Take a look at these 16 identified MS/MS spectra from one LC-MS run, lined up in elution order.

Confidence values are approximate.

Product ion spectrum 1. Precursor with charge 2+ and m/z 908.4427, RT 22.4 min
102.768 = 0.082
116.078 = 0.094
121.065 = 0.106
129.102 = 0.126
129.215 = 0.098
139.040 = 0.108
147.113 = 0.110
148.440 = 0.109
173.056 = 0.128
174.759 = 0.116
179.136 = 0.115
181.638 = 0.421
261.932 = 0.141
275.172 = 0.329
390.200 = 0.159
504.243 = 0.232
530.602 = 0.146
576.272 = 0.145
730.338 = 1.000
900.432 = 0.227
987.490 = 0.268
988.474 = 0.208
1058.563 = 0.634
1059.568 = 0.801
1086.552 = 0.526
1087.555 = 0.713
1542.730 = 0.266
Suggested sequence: RSGSSTPVNTVPENDGAK
Confidence: fairly high
Other candidates: none found
Molecular formula: C73H122N24O30; Theoretical neutral mass: 1814.8759 Da; Precursor mass error: -2.8 ppm
Peak labels: y1 147.113, y3 275.172, y4 390.200, y5 504.243, y7 730.338, b6 576.272, b10 987.490, b11 1086.552, y1-H2O 129.102, a11 1058.563, a11+i 1059.568, b11+i 1087.555

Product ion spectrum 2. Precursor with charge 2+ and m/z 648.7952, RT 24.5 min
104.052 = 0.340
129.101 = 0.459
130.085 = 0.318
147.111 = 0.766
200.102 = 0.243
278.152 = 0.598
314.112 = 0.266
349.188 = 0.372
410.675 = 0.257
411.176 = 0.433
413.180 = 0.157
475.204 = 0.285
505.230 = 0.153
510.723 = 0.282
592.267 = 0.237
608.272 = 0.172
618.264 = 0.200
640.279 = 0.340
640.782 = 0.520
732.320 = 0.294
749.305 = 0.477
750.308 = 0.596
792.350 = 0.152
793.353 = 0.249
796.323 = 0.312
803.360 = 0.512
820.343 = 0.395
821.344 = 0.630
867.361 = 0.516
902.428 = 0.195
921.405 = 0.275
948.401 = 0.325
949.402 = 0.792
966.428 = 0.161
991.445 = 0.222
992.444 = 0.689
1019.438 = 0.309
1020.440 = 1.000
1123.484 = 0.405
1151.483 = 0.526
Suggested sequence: RSMEGGMAQAMK
Confidence: high
Other candidates: none found
Molecular formula: C50H89N17O17S3; Theoretical neutral mass: 1295.5784 Da; Precursor mass error: -2.0 ppm
Peak labels: y1 147.111, y2 278.152, y3 349.188, b6 618.264, b7 749.305, b8 820.343, b8^2 410.675, b9 948.401, b10 1019.438, y1-H2O 129.101, y1-NH3 130.085, a8 792.350, a10 991.445, prec-NH3^2 640.279, M immonium 104.052, prec-NH3^2+i 640.782

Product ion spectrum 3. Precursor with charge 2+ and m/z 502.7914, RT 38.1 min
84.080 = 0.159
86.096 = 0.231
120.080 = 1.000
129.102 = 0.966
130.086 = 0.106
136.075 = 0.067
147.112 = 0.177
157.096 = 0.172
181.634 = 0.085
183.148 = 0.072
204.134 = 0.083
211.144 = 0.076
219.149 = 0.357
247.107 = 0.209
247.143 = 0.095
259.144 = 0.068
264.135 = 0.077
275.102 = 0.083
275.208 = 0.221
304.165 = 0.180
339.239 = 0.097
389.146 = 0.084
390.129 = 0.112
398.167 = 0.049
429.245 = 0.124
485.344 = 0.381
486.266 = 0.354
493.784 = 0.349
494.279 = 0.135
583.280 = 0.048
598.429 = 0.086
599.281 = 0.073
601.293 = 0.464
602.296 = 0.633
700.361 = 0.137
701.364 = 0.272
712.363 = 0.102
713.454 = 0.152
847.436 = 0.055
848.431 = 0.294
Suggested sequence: QYDLPIKK
Confidence: high
Other candidates: none found
Molecular formula: C47H77N11O13; Theoretical neutral mass: 1003.5702 Da; Precursor mass error: -2.0 ppm
Peak labels: y1 147.112, y2 275.208, y4 485.344, y5 598.429, y6 713.454, y1-H2O 129.102, y1-NH3 130.086, b2-NH3 275.102, b3-H2O 389.146, b3-NH3 390.129, b5-H2O 599.281, b6-H2O 712.363, a2 264.135, prec-H2O^2 493.784, prec-NH3^2 494.279, int(PIK) 339.239, K-NH3 immonium 84.080, L/I immonium 86.096, Y immonium 136.075

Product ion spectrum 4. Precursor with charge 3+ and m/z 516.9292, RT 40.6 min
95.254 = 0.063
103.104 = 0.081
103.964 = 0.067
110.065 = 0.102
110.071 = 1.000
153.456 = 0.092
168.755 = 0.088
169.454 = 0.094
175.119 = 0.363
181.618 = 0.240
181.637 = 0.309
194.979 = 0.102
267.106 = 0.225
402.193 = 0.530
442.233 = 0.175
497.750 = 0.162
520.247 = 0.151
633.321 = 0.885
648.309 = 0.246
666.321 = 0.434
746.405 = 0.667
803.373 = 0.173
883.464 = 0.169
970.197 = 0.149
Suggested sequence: HEALSQHISELER
Confidence: fairly high
Other candidates: none found
Molecular formula: C65H105N21O23; Theoretical neutral mass: 1547.7692 Da; Precursor mass error: -2.2 ppm
Peak labels: y1 175.119, y5 633.321, y6 746.405, y7 883.464, y7^2 442.233, b2 267.106, b6 666.321, b7 803.373, b7^2 402.193, y8-NH3^2 497.750, b5-H2O 520.247, b6-H2O 648.309, H immonium 110.071

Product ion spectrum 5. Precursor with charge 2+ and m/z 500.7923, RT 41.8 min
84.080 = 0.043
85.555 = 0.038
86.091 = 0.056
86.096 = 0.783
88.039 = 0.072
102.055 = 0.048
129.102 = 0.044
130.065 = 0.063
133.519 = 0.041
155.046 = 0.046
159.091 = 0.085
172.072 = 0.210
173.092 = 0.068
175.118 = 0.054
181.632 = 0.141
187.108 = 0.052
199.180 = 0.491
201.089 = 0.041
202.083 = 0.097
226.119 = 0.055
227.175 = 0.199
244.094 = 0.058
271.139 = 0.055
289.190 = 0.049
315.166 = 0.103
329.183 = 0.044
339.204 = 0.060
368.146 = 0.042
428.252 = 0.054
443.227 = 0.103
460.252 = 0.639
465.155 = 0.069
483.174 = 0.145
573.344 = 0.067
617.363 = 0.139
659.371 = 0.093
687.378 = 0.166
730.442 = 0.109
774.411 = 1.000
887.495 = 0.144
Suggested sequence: ILSNIPTSR
Confidence: high
Other candidates: none found
Molecular formula: C43H77N13O14; Theoretical neutral mass: 999.5713 Da; Precursor mass error: -1.2 ppm
Peak labels: y1 175.118, y4 460.252, y6 687.378, y7 774.411, y8 887.495, b2 227.175, b4 428.252, y4-NH3 443.227, a2 199.180, int(SN) 202.083, int(LSN) 315.166, L/I immonium 86.096

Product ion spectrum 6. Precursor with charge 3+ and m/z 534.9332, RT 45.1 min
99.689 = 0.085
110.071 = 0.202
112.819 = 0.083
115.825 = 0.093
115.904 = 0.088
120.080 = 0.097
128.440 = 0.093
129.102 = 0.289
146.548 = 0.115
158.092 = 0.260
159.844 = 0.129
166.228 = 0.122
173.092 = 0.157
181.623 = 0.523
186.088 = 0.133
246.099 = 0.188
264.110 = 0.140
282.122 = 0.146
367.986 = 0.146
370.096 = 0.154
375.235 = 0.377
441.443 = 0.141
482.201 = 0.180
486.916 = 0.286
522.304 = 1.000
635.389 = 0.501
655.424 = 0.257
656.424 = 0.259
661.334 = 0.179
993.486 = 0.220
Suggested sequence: GSHAEKDNELFSLR
Confidence: fairly high
Other candidates: none found
Molecular formula: C68H107N21O24; Theoretical neutral mass: 1601.7798 Da; Precursor mass error: -1.3 ppm
Peak labels: y3 375.235, y4 522.304, y5 635.389, y8 993.486, y11^2 661.334, y12^3 486.916, b3 282.122, b5 482.201, y1-NH3 158.092, b3-H2O 264.110, H immonium 110.071, F immonium 120.080

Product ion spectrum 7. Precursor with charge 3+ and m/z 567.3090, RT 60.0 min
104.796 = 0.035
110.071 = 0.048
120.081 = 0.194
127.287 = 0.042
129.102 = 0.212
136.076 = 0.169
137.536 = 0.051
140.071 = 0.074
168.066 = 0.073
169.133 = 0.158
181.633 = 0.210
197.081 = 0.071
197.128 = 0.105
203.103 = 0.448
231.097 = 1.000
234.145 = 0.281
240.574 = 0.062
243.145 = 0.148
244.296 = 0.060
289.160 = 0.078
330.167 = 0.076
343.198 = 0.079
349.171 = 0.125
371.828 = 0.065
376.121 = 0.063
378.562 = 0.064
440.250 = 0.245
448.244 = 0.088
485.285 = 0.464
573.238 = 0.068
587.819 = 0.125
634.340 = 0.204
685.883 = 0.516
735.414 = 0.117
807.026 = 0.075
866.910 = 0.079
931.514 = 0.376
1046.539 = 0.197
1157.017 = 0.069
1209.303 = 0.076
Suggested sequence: TEVPVKDPSLSVVDSK
Confidence: high
Other candidates: none found
Molecular formula: C74H126N18O27; Theoretical neutral mass: 1698.9040 Da; Precursor mass error: +0.7 ppm
Peak labels: y2 234.145, y3 349.171, y4 448.244, y6 634.340, y9 931.514, y10 1046.539, y11^2 587.819, y13^2 685.883, y14^2 735.414, b2 231.097, b3 330.167, y1-H2O 129.102, a2 203.103, int(VP-CO) 169.133, int(VP) 197.128, int(VKD) 343.198, int(PVKD) 440.250

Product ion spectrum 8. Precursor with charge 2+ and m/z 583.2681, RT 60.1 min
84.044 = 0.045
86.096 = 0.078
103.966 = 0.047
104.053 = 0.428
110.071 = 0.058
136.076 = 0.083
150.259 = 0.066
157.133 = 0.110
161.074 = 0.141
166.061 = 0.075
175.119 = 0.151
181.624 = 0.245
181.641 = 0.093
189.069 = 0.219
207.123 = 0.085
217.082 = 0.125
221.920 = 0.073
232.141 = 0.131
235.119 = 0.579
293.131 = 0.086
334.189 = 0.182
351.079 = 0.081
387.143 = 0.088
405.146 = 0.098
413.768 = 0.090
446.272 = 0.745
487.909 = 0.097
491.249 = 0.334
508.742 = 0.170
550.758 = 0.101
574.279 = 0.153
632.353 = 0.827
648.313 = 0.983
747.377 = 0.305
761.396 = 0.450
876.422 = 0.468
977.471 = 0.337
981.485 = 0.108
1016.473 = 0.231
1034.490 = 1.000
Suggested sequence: MGTDEWGLTR
Confidence: high
Other candidates: none found
Molecular formula: C49H76N14O17S; Theoretical neutral mass: 1164.5234 Da; Precursor mass error: -1.5 ppm
Peak labels: y1 175.119, y4 446.272, y5 632.353, y6 761.396, y7 876.422, y8 977.471, y9 1034.490, b2 189.069, b4 405.146, y9-H2O 1016.473, y9-H2O^2 508.742, a2 161.074, int(TD) 217.082, E-H2O immonium 84.044, L/I immonium 86.096, M immonium 104.053

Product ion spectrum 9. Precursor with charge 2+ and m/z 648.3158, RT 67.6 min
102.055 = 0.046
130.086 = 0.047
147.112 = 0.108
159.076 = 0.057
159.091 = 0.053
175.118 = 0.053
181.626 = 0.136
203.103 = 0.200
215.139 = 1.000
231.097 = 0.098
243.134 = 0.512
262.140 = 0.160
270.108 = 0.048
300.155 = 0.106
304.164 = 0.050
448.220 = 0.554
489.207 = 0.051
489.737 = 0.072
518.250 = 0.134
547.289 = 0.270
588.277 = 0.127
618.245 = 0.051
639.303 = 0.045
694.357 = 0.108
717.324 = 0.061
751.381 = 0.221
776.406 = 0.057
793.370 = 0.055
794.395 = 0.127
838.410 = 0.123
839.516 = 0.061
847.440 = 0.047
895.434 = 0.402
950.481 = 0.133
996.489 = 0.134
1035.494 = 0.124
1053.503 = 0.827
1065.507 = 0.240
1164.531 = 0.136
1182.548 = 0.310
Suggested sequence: IEGTGSGFVWDK
Confidence: high
Other candidates: none found
Molecular formula: C59H86N14O19; Theoretical neutral mass: 1294.6194 Da; Precursor mass error: -1.8 ppm
Peak labels: y1 147.112, y2 262.140, y3 448.220, y4 547.289, y5 694.357, y6 751.381, y7 838.410, y8 895.434, y9 996.489, y10 1053.503, y11 1182.548, b2 243.134, b3 300.155, y1-NH3 130.086, y9-H2O^2 489.737, y10-H2O 1035.494, y10-H2O^2 518.250, y11-H2O 1164.531, a2 215.139, int(GT) 159.076, int(GFV) 304.164, E immonium 102.055, W immonium 159.091

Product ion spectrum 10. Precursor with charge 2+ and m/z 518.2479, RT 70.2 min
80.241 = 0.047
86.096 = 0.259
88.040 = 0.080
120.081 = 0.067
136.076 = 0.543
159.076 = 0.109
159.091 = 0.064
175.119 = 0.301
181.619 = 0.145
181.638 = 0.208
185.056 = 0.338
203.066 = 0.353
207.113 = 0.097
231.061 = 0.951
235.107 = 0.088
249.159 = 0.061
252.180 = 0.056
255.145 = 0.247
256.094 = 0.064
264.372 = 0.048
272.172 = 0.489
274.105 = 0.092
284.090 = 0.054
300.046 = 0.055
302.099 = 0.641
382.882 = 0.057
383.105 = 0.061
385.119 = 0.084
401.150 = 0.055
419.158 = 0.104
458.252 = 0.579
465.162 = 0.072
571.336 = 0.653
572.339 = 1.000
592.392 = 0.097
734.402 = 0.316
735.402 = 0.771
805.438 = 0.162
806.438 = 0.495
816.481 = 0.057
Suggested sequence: DDAYLWPR
Confidence: high
Other candidates: none found
Molecular formula: C48H66N12O14; Theoretical neutral mass: 1034.4821 Da; Precursor mass error: -0.9 ppm
Peak labels: y1 175.119, y2 272.172, y3 458.252, y4 571.336, y5 734.402, y6 805.438, b2 231.061, b3 302.099, b4 465.162, y2-NH3 255.145, b3-H2O 284.090, a1 88.040, a2 203.066, a3 274.105, int(AY-CO) 207.113, int(AY) 235.107, L/I immonium 86.096, Y immonium 136.076, W immonium 159.091

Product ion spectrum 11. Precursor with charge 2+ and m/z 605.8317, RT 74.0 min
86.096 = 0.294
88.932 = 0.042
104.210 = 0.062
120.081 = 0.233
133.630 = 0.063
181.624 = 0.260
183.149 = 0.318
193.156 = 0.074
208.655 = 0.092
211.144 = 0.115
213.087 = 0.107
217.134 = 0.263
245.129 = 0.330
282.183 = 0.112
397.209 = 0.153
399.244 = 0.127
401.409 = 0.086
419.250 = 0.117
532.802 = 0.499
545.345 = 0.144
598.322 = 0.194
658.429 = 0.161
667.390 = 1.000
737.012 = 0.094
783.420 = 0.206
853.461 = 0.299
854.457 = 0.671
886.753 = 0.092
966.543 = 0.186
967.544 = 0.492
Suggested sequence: FPIADPNLAPR
Confidence: fairly high
Other candidates: none found
Molecular formula: C56H87N15O15; Theoretical neutral mass: 1209.6506 Da; Precursor mass error: -1.5 ppm
Peak labels: y6 667.390, y8 853.461, y9 966.543, b2 245.129, a2 217.134, int(PIA) 282.183, int(PIAD) 397.209, L/I immonium 86.096, F immonium 120.081

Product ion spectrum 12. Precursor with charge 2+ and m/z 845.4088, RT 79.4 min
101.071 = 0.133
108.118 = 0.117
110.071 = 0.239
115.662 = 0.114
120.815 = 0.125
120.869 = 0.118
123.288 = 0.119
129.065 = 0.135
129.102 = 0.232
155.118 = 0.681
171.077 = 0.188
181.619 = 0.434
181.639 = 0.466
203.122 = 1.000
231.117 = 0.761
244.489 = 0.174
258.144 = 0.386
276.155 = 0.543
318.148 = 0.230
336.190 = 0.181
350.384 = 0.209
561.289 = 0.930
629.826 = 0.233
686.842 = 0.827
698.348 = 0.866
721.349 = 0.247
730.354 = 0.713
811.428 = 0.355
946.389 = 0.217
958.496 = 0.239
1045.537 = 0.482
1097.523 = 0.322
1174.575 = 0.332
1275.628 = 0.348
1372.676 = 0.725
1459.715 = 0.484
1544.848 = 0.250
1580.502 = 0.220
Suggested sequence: VMSPTESFIHGLDEK
Confidence: high
Other candidates: none found
Molecular formula: C74H116N18O25S; Theoretical neutral mass: 1688.8080 Da; Precursor mass error: -2.9 ppm; Organism: Arabidopsis thaliana
Peak labels: y2 276.155, y5 561.289, y6 698.348, y7 811.428, y8 958.496, y9 1045.537, y10 1174.575, y11 1275.628, y12 1372.676, y12^2 686.842, y13 1459.715, y13^2 730.354, b2 231.117, b3 318.148, y1-H2O 129.102, y2-H2O 258.144, y13-H2O^2 721.349, a2 203.122, H immonium 110.071

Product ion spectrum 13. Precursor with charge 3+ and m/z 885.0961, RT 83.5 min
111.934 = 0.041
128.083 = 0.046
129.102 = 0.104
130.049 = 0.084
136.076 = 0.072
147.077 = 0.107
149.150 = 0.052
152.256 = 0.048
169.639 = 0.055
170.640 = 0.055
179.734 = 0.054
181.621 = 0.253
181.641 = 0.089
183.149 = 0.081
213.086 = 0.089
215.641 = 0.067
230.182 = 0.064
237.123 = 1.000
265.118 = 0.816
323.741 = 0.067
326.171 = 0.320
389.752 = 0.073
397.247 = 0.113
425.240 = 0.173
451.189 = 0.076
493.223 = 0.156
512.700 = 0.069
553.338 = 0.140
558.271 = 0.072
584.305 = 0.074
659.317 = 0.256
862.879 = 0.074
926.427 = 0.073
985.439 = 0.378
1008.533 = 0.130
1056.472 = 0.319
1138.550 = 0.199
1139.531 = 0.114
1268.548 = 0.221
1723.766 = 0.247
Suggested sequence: TYLPLDVKPTEQPDAPNDTGYYR
Confidence: fairly high
Other candidates: none found
Molecular formula: C119H177N29O40; Theoretical neutral mass: 2652.2708 Da; Precursor mass error: -1.6 ppm
Peak labels: y4 558.271, y5 659.317, y8 985.439, y8^2 493.223, y9 1056.472, y11 1268.548, y15 1723.766, y16^2 926.427, y20^2 1138.550, b2 265.118, a2 237.123, int(PD) 213.086, int(PLD) 326.171, int(PLDV) 425.240, int(PLDVK) 553.338, Y immonium 136.076

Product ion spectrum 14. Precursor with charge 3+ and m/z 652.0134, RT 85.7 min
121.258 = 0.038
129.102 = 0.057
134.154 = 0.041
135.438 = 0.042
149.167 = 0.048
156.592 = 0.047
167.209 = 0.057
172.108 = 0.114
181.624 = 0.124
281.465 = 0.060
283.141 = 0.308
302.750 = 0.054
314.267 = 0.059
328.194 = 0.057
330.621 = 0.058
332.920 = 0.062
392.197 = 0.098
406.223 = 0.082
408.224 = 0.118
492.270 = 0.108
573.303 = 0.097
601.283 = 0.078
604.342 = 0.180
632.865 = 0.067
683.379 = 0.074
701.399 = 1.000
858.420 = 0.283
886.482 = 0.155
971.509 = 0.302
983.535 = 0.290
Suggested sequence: KEDDLVTGLPGQPPVNFK
Confidence: fairly high
Other candidates: none found
Molecular formula: C88H140N22O28; Theoretical neutral mass: 1953.0207 Da; Precursor mass error: -1.2 ppm
Peak labels: y3 408.224, y5 604.342, y6 701.399, y8 886.482, y9 983.535, y9^2 492.270, b5 601.283, b8 858.420, b9 971.509, y1-H2O 129.102, b7-H2O^2 392.197, int(PGQ) 283.141

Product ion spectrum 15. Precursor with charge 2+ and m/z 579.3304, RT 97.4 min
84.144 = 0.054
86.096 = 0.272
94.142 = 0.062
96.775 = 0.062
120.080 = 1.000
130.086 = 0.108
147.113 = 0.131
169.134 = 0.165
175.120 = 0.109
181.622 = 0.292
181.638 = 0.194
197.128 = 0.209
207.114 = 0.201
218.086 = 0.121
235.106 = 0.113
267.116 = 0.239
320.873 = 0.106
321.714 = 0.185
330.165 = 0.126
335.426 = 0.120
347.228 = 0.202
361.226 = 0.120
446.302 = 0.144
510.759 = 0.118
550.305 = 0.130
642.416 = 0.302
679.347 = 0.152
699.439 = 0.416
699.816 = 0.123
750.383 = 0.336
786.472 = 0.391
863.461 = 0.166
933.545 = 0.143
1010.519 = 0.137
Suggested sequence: (pyro)-QIFSGPVVTVK
Confidence: high
Other candidates: none found
Molecular formula: C55H88N12O15; Theoretical neutral mass: 1156.6492 Da; Precursor mass error: -2.6 ppm
Peak labels: y1 147.113, y3 347.228, y4 446.302, y6 642.416, y6^2 321.714, y7 699.439, y8 786.472, y9 933.545, y1-NH3 130.086, b2-H2O 207.114, a2 197.128, int(FS) 235.106, L/I immonium 86.096, F immonium 120.080

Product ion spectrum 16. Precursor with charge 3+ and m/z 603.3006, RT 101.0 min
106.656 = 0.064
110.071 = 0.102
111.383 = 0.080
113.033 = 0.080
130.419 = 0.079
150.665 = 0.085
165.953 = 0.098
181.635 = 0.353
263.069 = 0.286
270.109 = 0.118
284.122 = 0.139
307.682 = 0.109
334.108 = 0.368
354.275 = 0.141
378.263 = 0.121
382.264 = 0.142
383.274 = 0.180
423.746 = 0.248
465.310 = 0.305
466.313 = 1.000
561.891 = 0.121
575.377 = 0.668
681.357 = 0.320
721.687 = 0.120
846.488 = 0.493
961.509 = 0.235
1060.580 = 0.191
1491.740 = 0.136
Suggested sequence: M(ox)DAIDSVVDPLRDFAK
Confidence: fairly high
Other candidates: none found
Molecular formula: C78H126N20O27S; Theoretical neutral mass: 1806.8822 Da; Precursor mass error: -1.2 ppm
Peak labels: y7 846.488, y7^2 423.746, y8 961.509, y9 1060.580, y12^2 681.357, b2 263.069, b3 334.108, b3-CH4SO 270.109

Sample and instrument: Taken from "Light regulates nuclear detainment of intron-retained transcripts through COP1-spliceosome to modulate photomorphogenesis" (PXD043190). Organism(s): Arabidopsis thaliana. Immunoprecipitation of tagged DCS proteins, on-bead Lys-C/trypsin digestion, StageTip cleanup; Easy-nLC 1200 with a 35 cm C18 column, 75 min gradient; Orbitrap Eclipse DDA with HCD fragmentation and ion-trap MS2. Sample details: genotype: DCS1 overexpression (YFP tag); treatment: immunoprecipitation bait DCS1 (YFP tag). Digestion of the proteins employed trypsin. The technique used to fragment the peptides was HCD.